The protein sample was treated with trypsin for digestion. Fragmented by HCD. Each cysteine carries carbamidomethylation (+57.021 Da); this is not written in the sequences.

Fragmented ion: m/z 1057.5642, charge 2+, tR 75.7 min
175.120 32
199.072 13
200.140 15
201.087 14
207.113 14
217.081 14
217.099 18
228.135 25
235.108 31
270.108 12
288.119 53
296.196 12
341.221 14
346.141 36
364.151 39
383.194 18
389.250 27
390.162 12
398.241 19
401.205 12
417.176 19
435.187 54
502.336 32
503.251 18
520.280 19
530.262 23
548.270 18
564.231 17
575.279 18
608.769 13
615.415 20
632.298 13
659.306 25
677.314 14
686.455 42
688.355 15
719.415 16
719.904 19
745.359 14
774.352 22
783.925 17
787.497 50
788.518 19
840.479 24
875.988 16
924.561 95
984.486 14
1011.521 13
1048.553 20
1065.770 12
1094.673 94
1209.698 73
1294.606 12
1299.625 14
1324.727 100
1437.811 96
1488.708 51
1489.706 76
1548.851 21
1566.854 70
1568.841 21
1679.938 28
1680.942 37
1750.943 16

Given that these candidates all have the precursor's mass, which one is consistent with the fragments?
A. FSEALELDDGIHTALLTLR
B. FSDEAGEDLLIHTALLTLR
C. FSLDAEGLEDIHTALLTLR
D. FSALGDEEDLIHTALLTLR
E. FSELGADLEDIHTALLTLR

It's A: FSEALELDDGIHTALLTLR.

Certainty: high
Fragment annotation: 1324.727 y12 | 1437.811 y13 | 924.561 y8 | 1094.673 y10 | 1209.698 y11 | 1566.854 y14 | 435.187 b4 | 288.119 int. SEA | 787.497 y7 | 686.455 y6 | 364.151 b3 | 1680.942 y15 isotope | 346.141 b3-H2O | 175.120 y1 | 502.336 y4 | 235.108 b2 | 1679.938 y15 | 389.250 y3 | 659.306 b6-H2O | 840.479 y15²⁺ | 530.262 b5-H2O | 1548.851 y14-H2O | 1048.553 p-H2O²⁺ | 615.415 y5 | 417.176 b4-H2O | 520.280 a5 | 217.099 b2-H2O | 548.270 b5 | 783.925 y14²⁺ | 875.988 y16²⁺ | 719.415 y13²⁺ | 677.314 b6 | 217.081 int. SE | 201.087 int. EA | 207.113 a2 | 199.072 int. SE-H2O | 401.205 int. SEAL | 270.108 int. SEA-H2O